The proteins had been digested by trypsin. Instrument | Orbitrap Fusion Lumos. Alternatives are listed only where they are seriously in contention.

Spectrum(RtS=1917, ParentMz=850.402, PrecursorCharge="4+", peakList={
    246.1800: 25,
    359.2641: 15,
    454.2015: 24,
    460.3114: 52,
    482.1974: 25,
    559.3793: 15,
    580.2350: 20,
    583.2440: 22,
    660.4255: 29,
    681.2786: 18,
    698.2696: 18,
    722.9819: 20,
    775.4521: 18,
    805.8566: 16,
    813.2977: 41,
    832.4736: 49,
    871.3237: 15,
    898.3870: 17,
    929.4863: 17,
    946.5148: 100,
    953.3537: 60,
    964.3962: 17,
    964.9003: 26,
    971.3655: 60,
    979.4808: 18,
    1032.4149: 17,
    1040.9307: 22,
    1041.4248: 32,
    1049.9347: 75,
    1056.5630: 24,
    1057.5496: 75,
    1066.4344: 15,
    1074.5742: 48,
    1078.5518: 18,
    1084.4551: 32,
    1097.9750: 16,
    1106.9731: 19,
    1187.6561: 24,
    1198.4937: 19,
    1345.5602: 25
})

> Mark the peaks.
946.5148	y9
1049.9347	b20(2+)
1057.5496	y10-17
953.3537	b10-18
971.3655	b10
460.3114	y4
832.4736	y8
1074.5742	y10
813.2977	b8
1084.4551	b11
1041.4248	b20-17(2+)
660.4255	y6
964.9003	b18(2+) 13C
246.1800	y2
482.1974	b5
1345.5602	b13
1187.6561	y11
1056.5630	y10-18
454.2015	a5
1040.9307	b20-18(2+)
583.2440	b6
1198.4937	b12
698.2696	b7
775.4521	y7
964.3962	b18(2+)
929.4863	y9-17
805.8566	b15(2+)
1066.4344	b11-18
359.2641	y3
559.3793	y5

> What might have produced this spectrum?
* ATGDHTDDGTINFHKDSN[Deamidated]GNILQNGDTVTLVK: 85%
* ATGDHTDDGTINFHKDSNGN[Deamidated]ILQNGDTVTLVK: 5%